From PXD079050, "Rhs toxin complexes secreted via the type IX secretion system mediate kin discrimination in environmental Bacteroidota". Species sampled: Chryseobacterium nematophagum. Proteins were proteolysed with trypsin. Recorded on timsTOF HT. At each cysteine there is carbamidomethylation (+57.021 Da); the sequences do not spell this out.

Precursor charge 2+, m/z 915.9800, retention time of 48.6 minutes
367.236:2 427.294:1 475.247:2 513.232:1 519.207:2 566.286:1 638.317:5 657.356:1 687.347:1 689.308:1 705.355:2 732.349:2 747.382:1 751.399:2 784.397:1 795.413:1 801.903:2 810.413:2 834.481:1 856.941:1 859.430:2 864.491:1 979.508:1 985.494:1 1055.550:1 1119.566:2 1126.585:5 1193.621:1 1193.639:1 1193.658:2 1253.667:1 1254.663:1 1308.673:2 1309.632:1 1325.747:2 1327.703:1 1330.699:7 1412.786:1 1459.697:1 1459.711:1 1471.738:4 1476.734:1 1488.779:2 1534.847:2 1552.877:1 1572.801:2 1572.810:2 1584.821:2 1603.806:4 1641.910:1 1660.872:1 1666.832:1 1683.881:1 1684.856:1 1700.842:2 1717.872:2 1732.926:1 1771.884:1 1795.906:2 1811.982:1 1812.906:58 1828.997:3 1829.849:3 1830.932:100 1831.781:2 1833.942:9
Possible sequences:
#1 QVDFSKFDLIYAGAQ[Deamidated]K (75%)
#2 another sequence or form (25%)
Measured neutral mass: 1829.945 Da
Annotation:
- 475.247: y5
- 638.317: y6
- 751.399: y7
- 864.491: y8
- 979.508: y9
- 1126.585: y10
- 1254.663: y11
- 1488.779: y13
- 1603.806: y14
- 705.355: b6
- 1193.621: b10
- 1471.738: y13-NH3
- 1684.856: y15-H2O
- 687.347: b6-H2O
- 1666.832: b15-H2O
- 1830.932: prec